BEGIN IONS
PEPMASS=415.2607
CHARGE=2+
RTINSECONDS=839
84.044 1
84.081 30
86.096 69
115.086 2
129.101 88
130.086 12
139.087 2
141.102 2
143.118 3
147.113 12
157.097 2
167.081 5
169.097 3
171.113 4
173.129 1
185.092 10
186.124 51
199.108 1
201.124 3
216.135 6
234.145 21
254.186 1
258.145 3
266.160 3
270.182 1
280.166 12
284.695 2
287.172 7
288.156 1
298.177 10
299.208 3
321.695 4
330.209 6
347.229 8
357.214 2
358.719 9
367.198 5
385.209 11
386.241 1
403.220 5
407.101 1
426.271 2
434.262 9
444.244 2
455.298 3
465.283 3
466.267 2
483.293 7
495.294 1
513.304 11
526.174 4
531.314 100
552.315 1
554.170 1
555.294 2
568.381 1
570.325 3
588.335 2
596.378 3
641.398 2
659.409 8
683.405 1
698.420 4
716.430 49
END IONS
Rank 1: IGKPSISK (moderate); or IGKPSLSK (very weak)
The sequence fits with Ile and with Leu.
Ion assignments (best match):
ion	m/z
imm K-NH3	84.08
imm L/I	86.10
y1-H2O+	129.10
y1-NH3+	130.09
a2+	143.12
y1+	147.11
int. PS-CO	157.10
int. PS-H2O	167.08
b2+	171.11
int. SI-CO	173.13
int. PS	185.09
int. GK	186.12
int. SI	201.12
y2-H2O+	216.14
y2+	234.15
y5++	266.16
int. PSI-H2O	280.17
int. SIS	288.16
int. PSI	298.18
b3+	299.21
y6-NH3++	321.70
y6++	330.21
y3+	347.23
y7++	358.72
int. PSIS	385.21
int. KPSI	426.27
y4+	434.26
a5+	455.30
b5-H2O+	465.28
b5-NH3+	466.27
b5+	483.29
y5-H2O+	513.30
y5+	531.31
a6+	568.38
b6+	596.38
y6-H2O+	641.40
y6+	659.41
b7+	683.41
y7-H2O+	698.42
y7+	716.43

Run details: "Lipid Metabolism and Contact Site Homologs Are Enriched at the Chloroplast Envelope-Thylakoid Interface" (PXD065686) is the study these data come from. The biological material was derived from Lathyrus oleraceus. Recorded for this sample: material: chloroplast membrane fraction; extract: sucrose gradient membrane fraction, in-gel tryptic digest. The proteins were cleaved with trypsin. The peptides were measured on Orbitrap Eclipse.